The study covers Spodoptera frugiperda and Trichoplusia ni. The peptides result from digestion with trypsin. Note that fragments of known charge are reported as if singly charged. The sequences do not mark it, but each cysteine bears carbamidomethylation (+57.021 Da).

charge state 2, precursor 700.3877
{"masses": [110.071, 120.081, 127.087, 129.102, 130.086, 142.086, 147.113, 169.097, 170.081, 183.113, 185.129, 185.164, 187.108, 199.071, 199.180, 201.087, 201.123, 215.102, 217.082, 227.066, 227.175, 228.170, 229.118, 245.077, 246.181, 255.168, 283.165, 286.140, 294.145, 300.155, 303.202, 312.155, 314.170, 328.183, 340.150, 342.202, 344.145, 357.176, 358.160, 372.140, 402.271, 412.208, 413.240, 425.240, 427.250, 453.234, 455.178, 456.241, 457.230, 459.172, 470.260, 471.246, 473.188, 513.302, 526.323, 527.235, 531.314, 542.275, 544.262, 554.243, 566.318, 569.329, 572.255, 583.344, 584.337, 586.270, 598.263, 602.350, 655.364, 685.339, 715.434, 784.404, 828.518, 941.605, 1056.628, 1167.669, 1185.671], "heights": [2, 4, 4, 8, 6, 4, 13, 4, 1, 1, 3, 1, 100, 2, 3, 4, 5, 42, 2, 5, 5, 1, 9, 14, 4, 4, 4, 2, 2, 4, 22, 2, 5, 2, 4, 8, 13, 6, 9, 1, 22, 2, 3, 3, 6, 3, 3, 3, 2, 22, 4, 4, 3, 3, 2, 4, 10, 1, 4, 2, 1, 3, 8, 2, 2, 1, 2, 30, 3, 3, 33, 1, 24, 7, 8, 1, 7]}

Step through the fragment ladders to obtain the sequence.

With a charge of 2+, the precursor at m/z 700.3877 amounts to 1398.761 Da as a neutral molecule.

y ions, from the C-terminus, starting at water plus a proton (19.018):
y1 147.113: +128.095 = K
y2 246.181: +99.068 = V
y3 303.202: +57.021 = G
y4 402.271: +99.069 = V
y5 531.314: +129.043 = E
y6 602.350: +71.036 = A
y7 715.434: +113.084 = L/I
y8 828.518: +113.084 = L/I
y9 941.605: +113.087 = L/I
y10 1056.628: +115.023 = D
y11 1185.671: +129.043 = E
Spacing between the final y ion and MH+: 214.10 = a gap that may be D + V (this step gives no order)

b series (read from the N-terminus; start 1.007, a proton):
b2 215.102: +214.095 = a gap that may be D + V (this step gives no order)
b3 344.145: +129.043 = E
b4 459.172: +115.027 = D
b5 572.255: +113.083 = L/I
b6 685.339: +113.084 = L/I

From these steps alone: {214.095}EDLLLAEVGVK. Leu and Ile weigh the same, so both are written L.

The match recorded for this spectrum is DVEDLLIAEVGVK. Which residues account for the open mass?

214.095 = DV (calculated 214.095)
Total: 1398.761 Da calculated, 1398.761 Da from the precursor.

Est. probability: 99%
Fragment assignments: 187.11 -> a2+, 215.10 -> b2+, 715.43 -> y7+, 602.35 -> y6+, 828.52 -> y8+, 402.27 -> y4+, 303.20 -> y3+, 459.17 -> b4+, 245.08 -> int. ED, 344.15 -> b3+, 147.11 -> y1+, 531.31 -> y5+, 229.12 -> int. VE, 358.16 -> int. EDL, 572.26 -> b5+, 1056.63 -> y10+, 342.20 -> int. DLL, 129.10 -> y1-H2O+, 1185.67 -> y11+, 941.61 -> y9+, 130.09 -> y1-NH3+, 357.18 -> int. AEVG, 314.17 -> int. IAE, 201.12 -> int. VE-CO, 227.07 -> int. ED-H2O, 227.18 -> int. LL, 544.26 -> a5+, 340.15 -> int. EDL-H2O, 471.25 -> int. EDLL, 246.18 -> y2+, 300.16 -> int. AEV, 201.09 -> int. AE, 199.18 -> int. LL-CO, 413.24 -> int. IAEV, 185.13 -> int. IA, 513.30 -> y5-H2O+, 685.34 -> b6+, 457.23 -> int. VEDL, 584.34 -> y6-H2O+, 217.08 -> int. ED-CO, 286.14 -> int. EVG, 554.24 -> b5-H2O+, 228.17 -> y2-H2O+, 1167.67 -> y11-H2O+